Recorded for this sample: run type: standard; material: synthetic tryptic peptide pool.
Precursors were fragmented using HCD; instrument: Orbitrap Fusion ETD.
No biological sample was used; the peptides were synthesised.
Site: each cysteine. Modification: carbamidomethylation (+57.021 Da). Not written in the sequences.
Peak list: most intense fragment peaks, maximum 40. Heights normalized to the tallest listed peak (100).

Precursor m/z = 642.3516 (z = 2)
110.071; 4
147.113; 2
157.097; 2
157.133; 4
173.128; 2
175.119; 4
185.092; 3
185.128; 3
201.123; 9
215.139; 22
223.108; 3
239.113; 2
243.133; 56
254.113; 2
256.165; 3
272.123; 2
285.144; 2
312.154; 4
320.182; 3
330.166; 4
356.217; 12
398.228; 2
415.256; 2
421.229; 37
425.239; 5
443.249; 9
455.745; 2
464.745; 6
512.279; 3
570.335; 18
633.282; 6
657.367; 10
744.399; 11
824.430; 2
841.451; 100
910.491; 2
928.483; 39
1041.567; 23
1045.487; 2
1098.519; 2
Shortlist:
1. LELSPSSPAQVR (prob. 99%)
Mods: none
Monoisotopic mass: 1282.6881 Da
Matched intensity: 91%
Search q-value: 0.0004
Neutral mass: 1282.689 Da
Stretches of unproven order: L1-E2, P8-V11
Assigned peaks:
110.071; 4 <unknown>
147.113; 2 <unknown>
157.097; 2 <internal SP-CO>
157.133; 4 <unknown>
173.128; 2 <internal LS-CO>
175.119; 4 <y1>
185.092; 3 <internal SP>
185.128; 3 <unknown>
201.123; 9 <internal LS>
215.139; 22 <a2>
223.108; 3 <unknown>
239.113; 2 <unknown>
243.133; 56 <b2>
254.113; 2 <internal SPS-H2O>
256.165; 3 <unknown>
272.123; 2 <internal SPS>
285.144; 2 <unknown>
312.154; 4 <internal ELS-H2O>
320.182; 3 <y6-H2O²⁺>
330.166; 4 <internal ELS>
356.217; 12 <b3>
398.228; 2 <unknown>
415.256; 2 <a4>
421.229; 37 <y8²⁺>
425.239; 5 <b4-H2O>
443.249; 9 <b4>
455.745; 2 <y9-H2O²⁺>
464.745; 6 <y9²⁺>
512.279; 3 <y10-H2O²⁺>
570.335; 18 <y5>
633.282; 6 <unknown>
657.367; 10 <y6>
744.399; 11 <y7>
824.430; 2 <y8-NH3>
841.451; 100 <y8>
910.491; 2 <unknown>
928.483; 39 <y9>
1041.567; 23 <y10>
1045.487; 2 <unknown>
1098.519; 2 <unknown>